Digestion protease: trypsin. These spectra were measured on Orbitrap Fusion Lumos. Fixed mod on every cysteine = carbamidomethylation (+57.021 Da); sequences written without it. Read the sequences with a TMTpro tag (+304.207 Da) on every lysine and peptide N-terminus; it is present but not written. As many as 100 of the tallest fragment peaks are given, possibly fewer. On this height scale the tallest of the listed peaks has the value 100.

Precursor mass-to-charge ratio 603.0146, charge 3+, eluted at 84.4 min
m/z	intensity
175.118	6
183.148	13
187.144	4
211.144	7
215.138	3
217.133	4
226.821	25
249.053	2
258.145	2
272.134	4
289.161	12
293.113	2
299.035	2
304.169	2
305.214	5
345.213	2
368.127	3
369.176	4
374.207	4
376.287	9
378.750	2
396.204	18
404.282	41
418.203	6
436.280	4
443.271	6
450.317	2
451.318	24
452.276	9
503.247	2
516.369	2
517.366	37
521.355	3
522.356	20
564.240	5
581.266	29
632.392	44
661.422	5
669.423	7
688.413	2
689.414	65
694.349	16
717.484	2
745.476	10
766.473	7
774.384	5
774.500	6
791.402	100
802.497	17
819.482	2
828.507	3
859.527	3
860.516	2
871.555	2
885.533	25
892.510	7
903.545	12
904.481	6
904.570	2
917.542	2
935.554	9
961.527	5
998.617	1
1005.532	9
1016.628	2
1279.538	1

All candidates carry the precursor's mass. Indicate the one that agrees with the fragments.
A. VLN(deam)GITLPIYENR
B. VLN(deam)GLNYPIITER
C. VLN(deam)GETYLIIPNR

Pick A, VLN(deam)GITLPIYENR.

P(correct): 99%
Marked peaks: 791.402 y6, 689.414 b4, 632.392 b3, 404.282 b1, 517.366 b2, 581.266 y4, 885.533 b6-H2O, 396.204 y6^2, 802.497 b5, 694.349 y5, 183.148 int. LP-CO, 289.161 y2, 903.545 b6, 376.287 a1, 1005.532 y8, 211.144 int. LP, 904.481 y7, 175.118 y1, 418.203 y3, 774.500 a5, 564.240 y4-NH3, 305.214 whole tag, 661.422 a4, 272.134 y2-NH3, 187.144 int. IT-CO, 374.207 int. PIY, 215.138 int. IT, 1016.628 b7, 503.247 int. PIYE, 293.113 int. YE, 998.617 b7-H2O